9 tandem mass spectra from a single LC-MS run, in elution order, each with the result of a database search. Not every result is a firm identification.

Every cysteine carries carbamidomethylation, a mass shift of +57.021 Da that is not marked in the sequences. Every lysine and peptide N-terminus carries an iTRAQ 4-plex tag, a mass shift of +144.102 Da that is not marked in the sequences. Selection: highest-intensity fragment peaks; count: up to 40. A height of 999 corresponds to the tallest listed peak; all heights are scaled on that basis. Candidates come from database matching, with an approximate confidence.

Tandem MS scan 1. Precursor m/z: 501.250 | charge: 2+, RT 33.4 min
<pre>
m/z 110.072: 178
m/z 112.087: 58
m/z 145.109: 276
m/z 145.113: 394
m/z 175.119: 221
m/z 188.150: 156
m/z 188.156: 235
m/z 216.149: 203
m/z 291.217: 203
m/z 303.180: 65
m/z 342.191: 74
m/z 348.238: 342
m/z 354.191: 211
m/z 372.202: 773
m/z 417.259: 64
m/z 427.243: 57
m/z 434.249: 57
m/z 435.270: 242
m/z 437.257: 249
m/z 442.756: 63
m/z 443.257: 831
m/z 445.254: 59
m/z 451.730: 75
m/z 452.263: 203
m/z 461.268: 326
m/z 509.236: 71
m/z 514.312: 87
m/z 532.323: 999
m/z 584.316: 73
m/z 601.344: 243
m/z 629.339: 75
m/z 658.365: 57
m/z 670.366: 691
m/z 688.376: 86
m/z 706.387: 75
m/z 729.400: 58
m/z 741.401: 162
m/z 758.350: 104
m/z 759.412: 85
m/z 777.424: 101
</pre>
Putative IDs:
* ASS(+79.97)PSGK, firm, 99%
Chemical formula: C33[13C]6H69N10[15N]2O16P
Theoretical neutral mass: 1000.4834 Da
From protein: Threonine--tRNA ligase 1, cytoplasmic (Tars1, Q9D0R2)
Protein positions: 6-12
Species: Mus musculus
Stretches of unproven order: none
Ions assigned:
m/z 291.22: y1
m/z 348.24: y2
m/z 435.27: y3
m/z 532.32: y4
m/z 216.15: b1
m/z 303.18: b2
m/z 417.26: y3-H2O
m/z 514.31: y4-H2O
m/z 601.34: y5-H3PO4
m/z 688.38: y6-H3PO4
m/z 372.20: b3-H3PO4
m/z 188.15: a1
m/z 452.26: p-H3PO4²⁺
m/z 145.11: tag ion

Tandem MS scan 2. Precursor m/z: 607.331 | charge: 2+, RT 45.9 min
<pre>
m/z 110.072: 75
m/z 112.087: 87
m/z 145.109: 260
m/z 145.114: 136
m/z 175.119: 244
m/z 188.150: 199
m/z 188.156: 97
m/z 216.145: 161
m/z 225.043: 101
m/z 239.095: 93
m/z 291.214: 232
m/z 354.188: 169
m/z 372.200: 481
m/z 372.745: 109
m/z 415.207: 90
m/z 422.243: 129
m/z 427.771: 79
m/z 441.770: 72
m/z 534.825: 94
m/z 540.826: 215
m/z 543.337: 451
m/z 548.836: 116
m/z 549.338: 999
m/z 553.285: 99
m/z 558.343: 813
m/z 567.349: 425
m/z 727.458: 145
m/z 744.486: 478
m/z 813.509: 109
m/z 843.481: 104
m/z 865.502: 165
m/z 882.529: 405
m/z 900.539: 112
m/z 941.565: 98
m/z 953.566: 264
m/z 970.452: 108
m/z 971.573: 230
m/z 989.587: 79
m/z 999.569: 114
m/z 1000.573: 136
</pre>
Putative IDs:
* ASS(+79.97)PSLRK, good, 95%
Chemical formula: C43[13C]6H89N14[15N]2O17P
Theoretical neutral mass: 1212.6471 Da
From protein: LIM domain and actin-binding protein 1 (Lima1, Q9ERG0)
Protein positions: 605-612
Species: Mus musculus
Stretches of unproven order: S2-S3, P4-R7
Ions assigned:
m/z 291.21: y1
m/z 744.49: y5
m/z 372.75: y5²⁺
m/z 216.15: b1
m/z 727.46: y5-NH3
m/z 813.51: y6-H3PO4
m/z 900.54: y7-H3PO4
m/z 372.20: b3-H3PO4
m/z 188.15: a1
m/z 558.34: p-H3PO4²⁺
m/z 112.09: imm. R-NH3
m/z 145.11: tag ion

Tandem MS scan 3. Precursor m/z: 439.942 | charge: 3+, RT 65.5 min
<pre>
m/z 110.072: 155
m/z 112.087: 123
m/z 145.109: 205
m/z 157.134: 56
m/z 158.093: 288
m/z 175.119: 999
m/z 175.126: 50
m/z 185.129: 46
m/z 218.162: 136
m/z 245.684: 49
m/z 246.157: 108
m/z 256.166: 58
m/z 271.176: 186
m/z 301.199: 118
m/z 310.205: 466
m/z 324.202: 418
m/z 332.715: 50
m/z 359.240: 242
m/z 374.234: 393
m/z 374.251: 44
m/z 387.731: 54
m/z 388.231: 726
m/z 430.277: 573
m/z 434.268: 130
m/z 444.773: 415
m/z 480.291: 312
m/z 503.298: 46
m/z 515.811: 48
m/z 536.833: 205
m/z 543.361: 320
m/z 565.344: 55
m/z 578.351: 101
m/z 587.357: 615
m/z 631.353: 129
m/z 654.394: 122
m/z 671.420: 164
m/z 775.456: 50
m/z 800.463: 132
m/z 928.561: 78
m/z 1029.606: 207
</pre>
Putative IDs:
* TKEQLAALR, firm, 99%
Chemical formula: C52[13C]6H104N16[15N]2O16
Theoretical neutral mass: 1316.8020 Da
From protein: ATPase inhibitor, mitochondrial (Atp5if1, O35143)
Protein positions: 63-71
Species: Mus musculus
Stretches of unproven order: none
Ions assigned:
m/z 175.12: y1
m/z 359.24: y3
m/z 430.28: y4
m/z 543.36: y5
m/z 671.42: y6
m/z 800.46: y7
m/z 536.83: y8²⁺
m/z 246.16: b1
m/z 324.20: b3²⁺
m/z 775.46: b4
m/z 388.23: b4²⁺
m/z 444.77: b5²⁺
m/z 480.29: b6²⁺
m/z 515.81: b7²⁺
m/z 158.09: y1-NH3
m/z 271.18: y2-NH3
m/z 654.39: y6-NH3
m/z 218.16: a1
m/z 434.27: p-NH3³⁺
m/z 157.13: LA-CO internal
m/z 185.13: LA internal
m/z 256.17: LAA internal
m/z 112.09: imm. R-NH3
m/z 145.11: tag ion

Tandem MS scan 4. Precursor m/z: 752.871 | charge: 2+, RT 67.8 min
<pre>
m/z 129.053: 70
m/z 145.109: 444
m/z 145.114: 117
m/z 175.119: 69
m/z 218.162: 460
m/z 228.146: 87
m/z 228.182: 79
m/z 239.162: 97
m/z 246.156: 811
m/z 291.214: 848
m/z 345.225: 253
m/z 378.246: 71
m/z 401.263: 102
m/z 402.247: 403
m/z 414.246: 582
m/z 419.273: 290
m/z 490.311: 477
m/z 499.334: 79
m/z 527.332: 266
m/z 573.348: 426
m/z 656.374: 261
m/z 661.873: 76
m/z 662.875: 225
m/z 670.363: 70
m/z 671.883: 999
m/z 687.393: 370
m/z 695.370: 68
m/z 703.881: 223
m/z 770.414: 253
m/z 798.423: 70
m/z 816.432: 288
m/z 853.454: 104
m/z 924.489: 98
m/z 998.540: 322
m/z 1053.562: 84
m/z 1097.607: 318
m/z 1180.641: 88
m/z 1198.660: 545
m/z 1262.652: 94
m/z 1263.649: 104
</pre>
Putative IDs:
* TVS(+79.97)LENM(+15.99)AQK, firm, 99%
Chemical formula: C54[13C]6H106N15[15N]2O23PS
Theoretical neutral mass: 1503.7248 Da
From protein: Dystonin (Dst, Q91ZU6)
Protein positions: 4985-4994
Species: Mus musculus
Stretches of unproven order: S3-M7
Ions assigned:
m/z 291.21: y1
m/z 419.27: y2
m/z 490.31: y3
m/z 246.16: b1
m/z 345.23: b2
m/z 401.26: y2-H2O
m/z 402.25: y2-NH3
m/z 573.35: y4-CH4SO
m/z 687.39: y5-CH4SO
m/z 816.43: y6-CH4SO
m/z 414.25: b3-H3PO4
m/z 527.33: b4-H3PO4
m/z 656.37: b5-H3PO4
m/z 770.41: b6-H3PO4
m/z 218.16: a1
m/z 703.88: p-H3PO4²⁺
m/z 145.11: tag ion

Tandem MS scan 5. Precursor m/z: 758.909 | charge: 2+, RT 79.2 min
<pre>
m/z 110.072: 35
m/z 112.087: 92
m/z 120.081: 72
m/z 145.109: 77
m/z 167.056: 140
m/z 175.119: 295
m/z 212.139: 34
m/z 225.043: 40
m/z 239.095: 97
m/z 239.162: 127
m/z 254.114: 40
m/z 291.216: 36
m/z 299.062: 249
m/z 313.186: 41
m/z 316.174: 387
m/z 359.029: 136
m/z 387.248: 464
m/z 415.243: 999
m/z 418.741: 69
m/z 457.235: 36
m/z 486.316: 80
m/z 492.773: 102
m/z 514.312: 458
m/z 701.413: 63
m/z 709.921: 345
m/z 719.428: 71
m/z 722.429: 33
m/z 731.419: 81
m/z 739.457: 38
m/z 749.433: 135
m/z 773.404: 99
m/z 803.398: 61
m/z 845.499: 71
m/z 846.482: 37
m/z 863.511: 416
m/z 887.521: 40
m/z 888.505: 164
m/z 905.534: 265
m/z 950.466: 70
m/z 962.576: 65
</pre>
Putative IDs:
* GNVVPS(+79.97)PLPTRR, good, 90%
Chemical formula: C60[13C]3H110N20[15N]O20P
Theoretical neutral mass: 1515.8045 Da
From protein: Calcium-regulated heat stable protein 1 (Carhsp1, Q9CR86)
Protein positions: 37-48
Species: Mus musculus
Stretches of unproven order: G1-N2, P5-S6, P7-R11
Ions assigned:
m/z 175.12: y1
m/z 739.46: y6
m/z 316.17: b2
m/z 415.24: b3
m/z 514.31: b4
m/z 722.43: y6-NH3
m/z 905.53: y8-H3PO4
m/z 387.25: a3
m/z 486.32: a4
m/z 709.92: p-H3PO4²⁺
m/z 313.19: NVV internal
m/z 112.09: imm. R-NH3
m/z 145.11: tag ion

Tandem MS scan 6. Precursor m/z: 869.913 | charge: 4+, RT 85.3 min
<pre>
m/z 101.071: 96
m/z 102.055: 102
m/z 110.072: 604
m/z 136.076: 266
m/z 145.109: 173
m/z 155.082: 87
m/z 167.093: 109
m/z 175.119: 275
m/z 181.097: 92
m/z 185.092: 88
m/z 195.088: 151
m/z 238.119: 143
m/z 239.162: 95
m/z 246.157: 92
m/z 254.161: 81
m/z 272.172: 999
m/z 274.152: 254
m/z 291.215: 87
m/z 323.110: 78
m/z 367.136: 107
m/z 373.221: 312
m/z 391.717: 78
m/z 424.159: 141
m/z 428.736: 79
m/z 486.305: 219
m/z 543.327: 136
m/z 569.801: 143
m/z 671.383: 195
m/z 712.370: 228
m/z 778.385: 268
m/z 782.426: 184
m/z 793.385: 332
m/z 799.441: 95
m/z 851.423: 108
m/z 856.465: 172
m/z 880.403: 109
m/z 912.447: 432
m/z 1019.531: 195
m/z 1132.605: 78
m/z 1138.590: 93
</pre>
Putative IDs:
* EVLGQQGYIGHGGDPSSEPTSPASTPSTRS(+79.97)PR, fair, 80%
* EVLGQQGYIGHGGDPSSEPTSPASTPS(+79.97)TRSPR, speculative, 5%
The peaks do not settle the modification site.
From protein: Tripartite motif-containing protein 46 (Trim46, Q7TNM2)
Protein positions: 59-90
Species: Mus musculus
Ions assigned (first sequence):
m/z 175.12: y1
m/z 272.17: y2
m/z 880.40: y7
m/z 274.15: b1
m/z 373.22: b2
m/z 486.31: b3
m/z 543.33: b4
m/z 671.38: b5
m/z 799.44: b6
m/z 856.47: b7
m/z 1019.53: b8
m/z 1132.61: b9
m/z 778.39: b14²⁺
m/z 254.16: y2-H2O
m/z 391.72: y7-H3PO4²⁺
m/z 1138.59: y11-H3PO4
m/z 569.80: y11-H3PO4²⁺
m/z 912.45: y18-H3PO4²⁺
m/z 246.16: a1
m/z 167.09: GH-CO internal
m/z 185.09: PS internal
m/z 195.09: GH internal
m/z 367.14: HGGD internal
m/z 101.07: imm. Q
m/z 102.06: imm. E
m/z 110.07: imm. H
m/z 136.08: imm. Y
m/z 145.11: tag ion

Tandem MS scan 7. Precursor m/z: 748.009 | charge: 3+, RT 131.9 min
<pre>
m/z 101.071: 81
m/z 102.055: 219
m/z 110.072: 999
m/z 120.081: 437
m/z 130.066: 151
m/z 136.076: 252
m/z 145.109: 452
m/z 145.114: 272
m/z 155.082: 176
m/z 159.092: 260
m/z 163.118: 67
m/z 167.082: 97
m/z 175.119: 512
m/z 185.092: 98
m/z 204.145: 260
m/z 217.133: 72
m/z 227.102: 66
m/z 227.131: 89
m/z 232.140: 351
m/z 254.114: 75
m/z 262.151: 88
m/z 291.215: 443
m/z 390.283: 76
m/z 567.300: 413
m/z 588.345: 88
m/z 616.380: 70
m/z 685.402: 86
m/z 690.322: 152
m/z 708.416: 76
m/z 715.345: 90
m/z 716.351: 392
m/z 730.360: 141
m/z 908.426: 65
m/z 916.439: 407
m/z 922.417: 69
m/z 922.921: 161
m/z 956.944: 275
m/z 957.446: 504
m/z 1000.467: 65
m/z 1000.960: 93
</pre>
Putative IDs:
* SPS(+79.97)WEPFRDWYPAHSR, firm, 98%
Chemical formula: C98[13C]3H137N27[15N]O29P
Theoretical neutral mass: 2240.9915 Da
From protein: Heat shock protein beta-1 (Hspb1, P14602)
Protein positions: 13-28
Species: Mus musculus
Stretches of unproven order: P2-E5, P6-D9, P12-A13
Ions assigned:
m/z 175.12: y1
m/z 262.15: y2
m/z 567.30: y5
m/z 730.36: y6
m/z 916.44: y7
m/z 716.35: y11²⁺
m/z 232.14: b1
m/z 922.42: b13²⁺
m/z 908.43: y14-H3PO4²⁺
m/z 956.94: y15-H3PO4²⁺
m/z 957.45: b7-H3PO4
m/z 204.15: a1
m/z 715.35: p-H3PO4³⁺
m/z 227.10: EP internal
m/z 102.06: imm. E
m/z 110.07: imm. H
m/z 120.08: imm. F
m/z 136.08: imm. Y
m/z 159.09: imm. W
m/z 145.11: tag ion

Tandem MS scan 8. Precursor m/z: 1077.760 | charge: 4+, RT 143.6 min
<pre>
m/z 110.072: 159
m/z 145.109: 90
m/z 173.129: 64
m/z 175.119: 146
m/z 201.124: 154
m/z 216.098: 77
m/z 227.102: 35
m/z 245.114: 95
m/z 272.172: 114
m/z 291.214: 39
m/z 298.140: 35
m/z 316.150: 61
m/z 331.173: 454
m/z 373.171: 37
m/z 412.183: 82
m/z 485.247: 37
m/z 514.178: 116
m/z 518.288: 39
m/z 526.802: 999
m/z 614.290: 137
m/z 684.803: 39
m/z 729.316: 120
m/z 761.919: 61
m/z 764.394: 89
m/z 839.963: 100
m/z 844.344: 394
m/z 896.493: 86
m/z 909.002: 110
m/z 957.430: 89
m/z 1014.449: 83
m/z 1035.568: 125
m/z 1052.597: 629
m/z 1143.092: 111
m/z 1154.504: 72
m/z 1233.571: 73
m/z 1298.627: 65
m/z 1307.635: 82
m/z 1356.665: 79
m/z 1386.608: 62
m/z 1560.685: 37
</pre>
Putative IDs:
* ADPGEDDLGGTVDIVES(+79.97)EPENEHGVELLDPNNSIRVPR, fair, 70%
* ADPGEDDLGGT(+79.97)VDIVESEPENEHGVELLDPNNSIRVPR, speculative, 15%
The peaks do not settle the modification site.
From protein: Zinc finger X-chromosomal protein (Zfx, P17012)
Protein positions: 253-290
Species: Mus musculus
Ions assigned (first sequence):
m/z 175.12: y1
m/z 272.17: y2
m/z 1052.60: y9
m/z 526.80: y9²⁺
m/z 761.92: y13²⁺
m/z 839.96: y15²⁺
m/z 1143.09: y20²⁺
m/z 331.17: b2
m/z 485.25: b4
m/z 614.29: b5
m/z 729.32: b6
m/z 844.34: b7
m/z 957.43: b8
m/z 1014.45: b9
m/z 1386.61: b13
m/z 1035.57: y9-NH3
m/z 518.29: y9-NH3²⁺
m/z 1154.50: b11-H2O
m/z 173.13: TV-CO internal
m/z 201.12: TV internal
m/z 216.10: GGT internal
m/z 227.10: EP internal
m/z 298.14: TVD-H2O internal
m/z 316.15: TVD internal
m/z 373.17: GTVD internal
m/z 514.18: PGEDD internal
m/z 110.07: imm. H
m/z 145.11: tag ion

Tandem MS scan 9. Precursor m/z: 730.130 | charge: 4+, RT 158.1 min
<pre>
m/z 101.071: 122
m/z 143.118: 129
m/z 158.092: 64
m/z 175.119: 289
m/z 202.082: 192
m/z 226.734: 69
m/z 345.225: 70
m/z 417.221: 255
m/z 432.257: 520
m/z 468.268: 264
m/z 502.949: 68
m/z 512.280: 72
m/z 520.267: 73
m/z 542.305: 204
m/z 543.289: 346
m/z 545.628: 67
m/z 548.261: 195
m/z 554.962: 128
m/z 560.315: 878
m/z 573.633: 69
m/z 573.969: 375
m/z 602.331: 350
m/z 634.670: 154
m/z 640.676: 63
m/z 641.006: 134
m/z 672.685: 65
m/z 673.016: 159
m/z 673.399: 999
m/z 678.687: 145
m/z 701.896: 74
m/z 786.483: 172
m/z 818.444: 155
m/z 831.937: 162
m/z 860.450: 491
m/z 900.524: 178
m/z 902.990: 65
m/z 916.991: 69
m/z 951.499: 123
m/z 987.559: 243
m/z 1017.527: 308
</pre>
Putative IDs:
* GSQMPLKRFS(+79.97)MEGISNILQSGIR, firm, 99%
Chemical formula: C117[13C]6H210N35[15N]2O38PS2
Theoretical neutral mass: 2916.4959 Da
From protein: Fasciculation and elongation protein zeta-1 (Fez1, Q8K0X8)
Protein positions: 307-329
Species: Mus musculus
Stretches of unproven order: G1-Q3, P5-I14, G21-I22
Ions assigned:
m/z 175.12: y1
m/z 345.23: y3
m/z 432.26: y4
m/z 560.32: y5
m/z 673.40: y6
m/z 786.48: y7
m/z 900.52: y8
m/z 987.56: y9
m/z 417.22: b3
m/z 548.26: b4
m/z 158.09: y1-NH3
m/z 542.31: y5-H2O
m/z 543.29: y5-NH3
m/z 701.90: b10-H3PO4²⁺
m/z 831.94: b12-H3PO4²⁺
m/z 860.45: b13-H3PO4²⁺
m/z 916.99: b14-H3PO4²⁺
m/z 1017.53: b16-H3PO4²⁺
m/z 520.27: a4
m/z 202.08: SN internal
m/z 101.07: imm. Q

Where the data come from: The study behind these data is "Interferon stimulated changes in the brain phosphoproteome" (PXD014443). Sample: Mus musculus. The study asks how type I interferon (IFN-α) changes protein phosphorylation in the brain. Primary mouse microglia and astrocytes were treated with IFN-α for 0, 5, 15 and 30 min, and cerebella of transgenic GIFN39 mice with brain-targeted IFN-α production were compared with wild-type mice. Conditions were multiplexed with isobaric labels, and peptides were split into phospho-enriched and non-phosphorylated populations with HILIC fractionation. Urea/thiourea lysis, reduction/alkylation, trypsin digestion, 4-plex iTRAQ labelling, phosphopeptide enrichment into single, multi and non-phosphorylated pools, offline HILIC fractionation (10 fractions), DDA on Q Exactive Plus. Protein cleavage by trypsin.